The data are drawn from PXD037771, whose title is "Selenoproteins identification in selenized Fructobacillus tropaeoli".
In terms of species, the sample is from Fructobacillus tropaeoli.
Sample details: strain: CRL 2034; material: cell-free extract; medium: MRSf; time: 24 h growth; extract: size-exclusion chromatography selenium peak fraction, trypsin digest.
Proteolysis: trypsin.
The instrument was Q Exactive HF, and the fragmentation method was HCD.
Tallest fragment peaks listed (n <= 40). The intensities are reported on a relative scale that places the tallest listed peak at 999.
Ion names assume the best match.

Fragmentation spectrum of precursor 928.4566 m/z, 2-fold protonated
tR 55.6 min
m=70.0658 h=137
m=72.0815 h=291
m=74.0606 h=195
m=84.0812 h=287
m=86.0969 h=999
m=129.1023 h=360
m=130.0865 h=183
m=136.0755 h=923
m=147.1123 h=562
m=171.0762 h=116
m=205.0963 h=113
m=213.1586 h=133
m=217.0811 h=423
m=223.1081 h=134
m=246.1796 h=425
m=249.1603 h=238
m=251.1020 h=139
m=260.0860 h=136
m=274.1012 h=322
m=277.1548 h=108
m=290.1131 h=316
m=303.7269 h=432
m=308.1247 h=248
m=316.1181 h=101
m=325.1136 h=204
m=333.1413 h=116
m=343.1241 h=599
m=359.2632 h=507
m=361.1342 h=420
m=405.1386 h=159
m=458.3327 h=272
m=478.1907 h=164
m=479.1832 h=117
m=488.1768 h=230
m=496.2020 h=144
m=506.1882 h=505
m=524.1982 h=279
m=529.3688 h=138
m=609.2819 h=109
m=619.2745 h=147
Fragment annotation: y1 +K at 147.11, y2 +V at 246.18, y3 +I at 359.26, y4 +V at 458.33, y5 +A at 529.37, b2 +TD at 217.08, b3 +G at 274.10, b4 +S at 361.13, b5 +Y at 524.20, y1-H2O at 129.10, y1-NH3 at 130.09, b4-H2O at 343.12, b5-H2O at 506.19, b6-H2O at 619.27, a1 at 74.06, a4 at 333.14, a5 at 496.20, internal VI at 213.16, internal SY-CO at 223.11, internal YI-CO at 249.16, internal SY at 251.10, internal DGS at 260.09, internal YI at 277.15, internal GSY-H2O at 290.11, internal GSY at 308.12, imm(V) at 72.08, imm(K-NH3) at 84.08, imm(L/I) at 86.10, imm(Y) at 136.08
Top hit: TDGSYINFDENAAVIVK - very strong
Monoisotopic mass: 1854.9000 Da; Share of listed intensity explained: 84%; Backbone bonds with an ion: 9 of 16; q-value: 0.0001; Protein: Large ribosomal subunit protein uL14 (rplN, A0A3F3H444); Neutral mass: 1854.899 Da; Order not fixed by the main ion series: T1-D2, I6-A12